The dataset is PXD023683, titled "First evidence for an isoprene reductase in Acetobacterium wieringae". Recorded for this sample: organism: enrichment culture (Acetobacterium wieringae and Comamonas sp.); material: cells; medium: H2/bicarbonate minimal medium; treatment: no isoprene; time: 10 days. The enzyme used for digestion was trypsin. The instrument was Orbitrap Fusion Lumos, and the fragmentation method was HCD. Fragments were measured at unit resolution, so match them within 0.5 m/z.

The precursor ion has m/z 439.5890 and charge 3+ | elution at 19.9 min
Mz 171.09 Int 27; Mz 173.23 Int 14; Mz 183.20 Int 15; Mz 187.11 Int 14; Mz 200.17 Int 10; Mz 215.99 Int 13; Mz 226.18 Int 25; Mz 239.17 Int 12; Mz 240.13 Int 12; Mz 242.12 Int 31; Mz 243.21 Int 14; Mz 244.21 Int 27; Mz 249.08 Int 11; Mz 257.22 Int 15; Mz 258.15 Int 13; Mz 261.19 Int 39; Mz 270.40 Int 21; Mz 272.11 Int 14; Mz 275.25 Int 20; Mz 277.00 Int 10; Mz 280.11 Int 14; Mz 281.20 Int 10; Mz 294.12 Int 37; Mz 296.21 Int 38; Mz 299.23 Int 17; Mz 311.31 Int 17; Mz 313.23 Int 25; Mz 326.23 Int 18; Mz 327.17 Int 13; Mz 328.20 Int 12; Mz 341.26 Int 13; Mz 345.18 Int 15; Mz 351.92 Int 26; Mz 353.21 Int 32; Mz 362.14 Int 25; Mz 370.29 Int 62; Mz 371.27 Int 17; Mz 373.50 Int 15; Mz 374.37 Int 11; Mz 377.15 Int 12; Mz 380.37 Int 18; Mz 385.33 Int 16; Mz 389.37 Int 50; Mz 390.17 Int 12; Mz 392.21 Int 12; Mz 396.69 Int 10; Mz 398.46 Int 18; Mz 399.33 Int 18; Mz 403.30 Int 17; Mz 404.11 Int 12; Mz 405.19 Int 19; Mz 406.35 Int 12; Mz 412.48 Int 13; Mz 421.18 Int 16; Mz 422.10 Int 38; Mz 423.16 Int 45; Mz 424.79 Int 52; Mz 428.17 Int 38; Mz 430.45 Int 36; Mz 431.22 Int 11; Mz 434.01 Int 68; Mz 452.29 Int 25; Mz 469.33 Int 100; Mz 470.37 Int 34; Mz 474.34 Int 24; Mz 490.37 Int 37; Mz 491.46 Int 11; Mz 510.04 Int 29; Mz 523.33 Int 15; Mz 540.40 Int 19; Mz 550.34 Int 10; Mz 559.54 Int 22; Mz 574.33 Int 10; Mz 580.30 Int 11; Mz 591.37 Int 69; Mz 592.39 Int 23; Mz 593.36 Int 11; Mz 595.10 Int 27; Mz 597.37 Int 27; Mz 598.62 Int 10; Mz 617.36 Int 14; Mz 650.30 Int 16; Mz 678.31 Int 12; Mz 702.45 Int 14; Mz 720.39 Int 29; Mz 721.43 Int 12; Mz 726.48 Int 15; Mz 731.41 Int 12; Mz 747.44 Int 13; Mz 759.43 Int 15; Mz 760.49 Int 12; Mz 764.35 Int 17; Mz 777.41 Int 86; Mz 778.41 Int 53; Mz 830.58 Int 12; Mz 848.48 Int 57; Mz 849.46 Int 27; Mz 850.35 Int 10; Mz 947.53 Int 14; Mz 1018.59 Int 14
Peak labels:
- y2, 275.25
- y3, 403.30
- y4, 490.37
- y5, 591.37
- y5++, 296.21
- y6, 720.39
- y7, 777.41
- y7++, 389.37
- y8, 848.48
- y8++, 424.79
- y9, 947.53
- y9++, 474.34
- y10, 1018.59
- y10++, 510.04
- y11++, 559.54
- y12++, 595.10
- b2, 200.17
- b4, 370.29
- b5, 469.33
- b6, 540.40
- b7, 597.37
- b8, 726.48
- y2-H2O, 257.22
- y5-NH3, 574.33
- b4-NH3, 353.21
- b5-NH3, 452.29
- b3 or b7++, 299.23
- parent-H2O+++, 434.01
- b4 isotope, 371.27
- b5 isotope, 470.37
- y4 isotope, 491.46
- y5 isotope, 592.39
- y6 isotope, 721.43
- y7 isotope, 778.41
- y8 isotope, 849.46
ID: KAVAVAGETSQKK (99%)
Modified residues: none
Formula: C56H101N17O19
Precursor mass error: -0.6 ppm
Bonds covered: 11 of 12
Measured neutral mass: 1315.745 Da
Residues the ladder does not order: none